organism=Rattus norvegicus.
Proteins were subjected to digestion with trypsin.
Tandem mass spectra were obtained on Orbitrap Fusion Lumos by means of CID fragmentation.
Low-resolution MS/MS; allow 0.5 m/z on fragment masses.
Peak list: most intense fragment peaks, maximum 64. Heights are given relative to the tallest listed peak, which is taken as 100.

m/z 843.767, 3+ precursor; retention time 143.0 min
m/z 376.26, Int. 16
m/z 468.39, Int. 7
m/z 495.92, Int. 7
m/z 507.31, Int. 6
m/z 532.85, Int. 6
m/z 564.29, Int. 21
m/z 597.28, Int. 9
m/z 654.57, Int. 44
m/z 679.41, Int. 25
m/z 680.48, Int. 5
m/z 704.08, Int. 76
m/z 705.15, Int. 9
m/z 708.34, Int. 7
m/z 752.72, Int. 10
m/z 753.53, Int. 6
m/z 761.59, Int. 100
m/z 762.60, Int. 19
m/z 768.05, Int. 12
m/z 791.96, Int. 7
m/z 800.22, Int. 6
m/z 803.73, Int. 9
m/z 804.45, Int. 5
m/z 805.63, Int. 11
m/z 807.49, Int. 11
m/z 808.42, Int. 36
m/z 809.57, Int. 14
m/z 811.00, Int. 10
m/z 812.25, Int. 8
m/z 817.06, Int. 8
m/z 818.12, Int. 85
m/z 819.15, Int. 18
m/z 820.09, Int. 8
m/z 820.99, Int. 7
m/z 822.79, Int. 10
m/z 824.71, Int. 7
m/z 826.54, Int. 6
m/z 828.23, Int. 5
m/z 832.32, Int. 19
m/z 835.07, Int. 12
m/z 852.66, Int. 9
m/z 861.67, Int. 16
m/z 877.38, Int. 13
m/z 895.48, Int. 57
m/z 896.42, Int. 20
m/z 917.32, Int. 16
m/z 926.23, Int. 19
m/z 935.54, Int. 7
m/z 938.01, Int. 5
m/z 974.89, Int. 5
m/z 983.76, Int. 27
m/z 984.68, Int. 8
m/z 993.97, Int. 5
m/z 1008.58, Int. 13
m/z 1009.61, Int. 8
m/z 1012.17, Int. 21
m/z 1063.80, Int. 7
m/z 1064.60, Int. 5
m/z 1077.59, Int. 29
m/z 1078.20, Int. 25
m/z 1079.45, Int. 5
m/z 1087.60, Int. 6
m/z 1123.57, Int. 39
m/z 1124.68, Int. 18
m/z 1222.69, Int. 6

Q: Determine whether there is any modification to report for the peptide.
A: Yes. Mods: a TMT 6/10/11-plex tag on the N-terminus and a TMT 6/10/11-plex tag on K18.

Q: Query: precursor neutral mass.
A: It comes to 2528.279 Da, via (m/z − 1.00728) × 3.

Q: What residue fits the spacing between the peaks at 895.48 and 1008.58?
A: A gap of 113.10 fits leucine or isoleucine (L/I), residue mass 113.08.

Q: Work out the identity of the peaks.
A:
y(1) 376.26
b(6)(2+) 468.39
y(2) 507.31
b(7)(2+) 532.85
y(3) 564.29
b(8)(2+) 597.28
b(9)(2+) 654.57
y(4) 679.41
b(10)(2+) 704.08
b(4) 708.34
b(11)(2+) 761.59
b(5) 807.49
y(5) 808.42
y(5)+i 809.57
b(12)(2+) 818.12
b(13)(2+) 861.67
y(6)-18 877.38
y(6) 895.48
y(6)+i 896.42
b(14)(2+) 926.23
b(6) 935.54
b(15)(2+) 983.76
y(7) 1008.58
y(7)+i 1009.61
b(16)(2+) 1012.17
b(17)(2+) 1077.59
y(8) 1123.57
y(8)+i 1124.68
y(9) 1222.69

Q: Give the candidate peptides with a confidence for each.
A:
1) [TMT6plex]-LEHVVQEENVDISEDGMK[TMT6plex]	99%

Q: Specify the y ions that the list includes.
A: y1, y2, y3, y4, y5, y6, y7, y8 and y9.

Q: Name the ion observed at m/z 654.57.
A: The ion b(9)(2+) accounts for m/z 654.57: the first 9 residues (LEHVVQEEN), charge 2+.

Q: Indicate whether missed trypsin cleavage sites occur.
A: Missed sites: 0.

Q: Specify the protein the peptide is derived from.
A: Replication factor C subunit 5 (Rfc5, B5DF29), residues 193 to 210.